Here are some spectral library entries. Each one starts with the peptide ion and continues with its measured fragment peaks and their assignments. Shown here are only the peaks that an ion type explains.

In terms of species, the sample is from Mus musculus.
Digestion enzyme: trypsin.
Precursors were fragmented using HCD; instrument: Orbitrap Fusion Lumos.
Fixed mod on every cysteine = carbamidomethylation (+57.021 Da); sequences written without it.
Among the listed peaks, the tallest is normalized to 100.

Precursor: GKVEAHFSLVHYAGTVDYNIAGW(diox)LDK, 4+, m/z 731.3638
BEGIN PEAKS
186.12 (4) <b2>
262.14 (11) <y2>
276.10 (4) <int(GW(diox))>
278.11 (7) <int(YN)>
347.13 (10) <int(AGW(diox))>
375.22 (10) <y3>
460.22 (3) <int(IAGW(diox))>
485.27 (3) <b5>
576.27 (6) <y4-NH3>
593.29 (3) <y4>
603.32 (7) <b11 2+>
604.64 (7) <b17 3+>
622.33 (7) <b6>
650.31 (48) <y5>
684.86 (6) <b12 2+>
685.36 (7) <b12 2+ isotope>
720.37 (9) <b13 2+>
721.35 (100) <y6>
748.88 (7) <b14 2+>
769.40 (6) <b7>
777.40 (4) <b22 3+>
790.40 (17) <b15-H2O 2+>
799.41 (12) <b15 2+>
834.43 (22) <y7>
839.94 (9) <b16-H2O 2+>
848.95 (7) <b16 2+>
849.44 (8) <b16 2+ isotope>
897.46 (6) <b17-H2O 2+>
897.95 (6) <b17-NH3 2+>
906.47 (67) <b17 2+>
931.45 (4) <y8-NH3>
948.48 (10) <y8>
969.51 (4) <b9>
987.99 (18) <b18 2+>
988.49 (26) <b18 2+ isotope>
1035.99 (4) <b19-H2O 2+>
1036.50 (7) <b19-NH3 2+>
1045.00 (34) <b19 2+>
1068.58 (12) <b10>
1205.63 (5) <b11>
1368.70 (4) <b12>
END PEAKS
Probability: 90%

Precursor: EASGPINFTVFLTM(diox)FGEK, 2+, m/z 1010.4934
BEGIN PEAKS
173.09 (8) <a2>
183.08 (7) <b2-H2O>
242.11 (14) <int(SGP)>
262.12 (9) <int(NF)>
265.08 (9) <int(TM(diox))>
325.19 (20) <int(PIN)>
327.13 (21) <b4-H2O>
333.18 (17) <y3>
345.15 (7) <b4>
348.19 (8) <int(FTV)>
382.21 (9) <int(GPIN)>
462.23 (6) <y4-H2O>
480.24 (32) <y4>
537.27 (16) <b6-H2O>
555.28 (9) <b6>
643.27 (39) <y5>
652.30 (9) <b7-NH3>
744.32 (65) <y6>
798.38 (11) <b8-H2O>
839.41 (8) <y7-H2O>
857.41 (44) <y7>
1004.48 (100) <y8>
1103.54 (50) <y9>
1204.59 (89) <y10>
1351.67 (45) <y11>
1448.69 (15) <y12-NH3>
1465.72 (61) <y12>
1466.71 (78) <y12 isotope>
END PEAKS
Probability: 90%

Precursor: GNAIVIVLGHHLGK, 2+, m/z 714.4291
BEGIN PEAKS
129.10 (43) <y1-H2O>
172.07 (30) <b2>
204.13 (12) <y2>
243.11 (100) <b3>
328.20 (21) <a4>
339.17 (13) <b4-NH3>
356.19 (45) <b4>
427.26 (12) <a5>
438.24 (18) <b5-NH3>
455.26 (28) <b5>
568.34 (12) <b6>
648.36 (43) <y6>
761.44 (45) <y7>
860.51 (69) <y8>
973.59 (95) <y9>
1072.66 (95) <y10>
END PEAKS
Probability: 99%

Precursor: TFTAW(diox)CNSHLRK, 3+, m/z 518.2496
BEGIN PEAKS
130.09 (3) <y1-NH3>
147.11 (4) <y1>
221.13 (85) <a2>
249.12 (15) <b2>
303.22 (7) <y2>
391.16 (3) <int(TAW(diox))>
416.30 (6) <y3>
457.74 (4) <y7 2+>
512.25 (8) <p-H2O 3+>
553.36 (4) <y4>
558.26 (9) <y8-NH3 2+>
566.77 (17) <y8 2+>
593.77 (2) <y9-NH3 2+>
602.29 (27) <y9 2+>
640.39 (6) <y5>
643.80 (8) <y10-H2O 2+>
644.30 (11) <y10-NH3 2+>
652.81 (100) <y10 2+>
717.34 (4) <y11-H2O 2+>
726.34 (8) <y11 2+>
754.42 (6) <y6>
914.46 (11) <y7>
1132.53 (7) <y8>
END PEAKS
Probability: 90%

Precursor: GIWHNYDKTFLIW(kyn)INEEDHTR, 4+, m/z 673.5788
BEGIN PEAKS
159.09 (34) <immonium W>
175.12 (18) <y1>
276.17 (16) <y2>
362.21 (11) <int(TFL)>
413.22 (36) <y3>
528.25 (27) <y4>
602.28 (11) <y9 2+>
608.29 (11) <b5>
631.80 (10) <b10 2+>
657.29 (37) <y5>
658.82 (11) <y10 2+>
688.34 (23) <b11 2+>
744.88 (16) <b12 2+>
745.38 (16) <b12 2+ isotope>
771.36 (12) <b6>
786.34 (35) <y6>
883.36 (17) <y7-NH3>
886.38 (28) <b7>
900.37 (100) <y7>
996.46 (10) <b8-H2O>
1013.46 (53) <y8>
1186.52 (13) <y9-NH3>
1203.53 (26) <y9>
END PEAKS
Probability: 90%